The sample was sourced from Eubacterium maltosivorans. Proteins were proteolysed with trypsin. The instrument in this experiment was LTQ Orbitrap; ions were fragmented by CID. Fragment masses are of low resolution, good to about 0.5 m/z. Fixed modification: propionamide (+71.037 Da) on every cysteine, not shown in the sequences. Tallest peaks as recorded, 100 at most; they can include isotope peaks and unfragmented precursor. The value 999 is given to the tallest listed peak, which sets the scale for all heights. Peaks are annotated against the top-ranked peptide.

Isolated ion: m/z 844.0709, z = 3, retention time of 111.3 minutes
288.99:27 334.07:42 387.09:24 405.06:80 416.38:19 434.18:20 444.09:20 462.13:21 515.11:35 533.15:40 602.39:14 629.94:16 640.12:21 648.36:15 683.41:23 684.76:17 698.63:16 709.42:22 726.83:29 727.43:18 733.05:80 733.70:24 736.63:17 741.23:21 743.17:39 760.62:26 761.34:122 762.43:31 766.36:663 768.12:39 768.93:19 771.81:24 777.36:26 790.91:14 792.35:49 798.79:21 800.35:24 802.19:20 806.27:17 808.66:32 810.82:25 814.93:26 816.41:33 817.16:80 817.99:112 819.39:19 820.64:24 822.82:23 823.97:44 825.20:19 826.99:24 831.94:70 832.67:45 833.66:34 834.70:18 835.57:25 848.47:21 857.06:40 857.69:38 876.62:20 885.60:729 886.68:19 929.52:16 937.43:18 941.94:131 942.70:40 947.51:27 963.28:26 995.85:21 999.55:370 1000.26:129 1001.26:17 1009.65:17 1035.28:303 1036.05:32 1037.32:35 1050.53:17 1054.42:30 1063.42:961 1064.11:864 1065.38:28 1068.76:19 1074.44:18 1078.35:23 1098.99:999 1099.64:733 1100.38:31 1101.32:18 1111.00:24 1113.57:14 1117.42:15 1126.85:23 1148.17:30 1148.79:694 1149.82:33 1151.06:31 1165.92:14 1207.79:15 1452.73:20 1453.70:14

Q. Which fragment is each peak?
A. [(1452.73, "y14"), (726.83, "y14++"), (792.35, "y15++ +M"), (857.06, "y16++ +E"), (885.60, "y17++ +G"), (941.94, "y18++ +I"), (999.55, "y19++ +D"), (1035.28, "y20++ +A"), (1063.42, "y21++ +G"), (1098.99, "y22++ +A"), (733.05, "y22+++"), (1148.79, "y23++ +V"), (766.36, "y23+++"), (334.07, "b3 +SFV"), (405.06, "b4 +A"), (761.34, "b8"), (817.99, "b9 +G"), (947.51, "b10 +E"), (1078.35, "b11 +M"), (387.09, "b4-H2O"), (444.09, "b5-H2O"), (515.11, "b6-H2O"), (743.17, "b8-H2O"), (800.35, "b9-H2O"), (762.43, "b8 isotope"), (1453.70, "y14 isotope")]

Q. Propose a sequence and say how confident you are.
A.
1. SFVAGADIGEMSSLTQAEGEAFGKK (very strong, 99%)

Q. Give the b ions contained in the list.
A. b3, b4, b8, b9, b10 and b11.

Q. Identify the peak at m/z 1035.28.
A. m/z 1035.28, ion y20++, the last 20 residues (ADIGEMSSLTQAEGEAFGKK), charge 2+.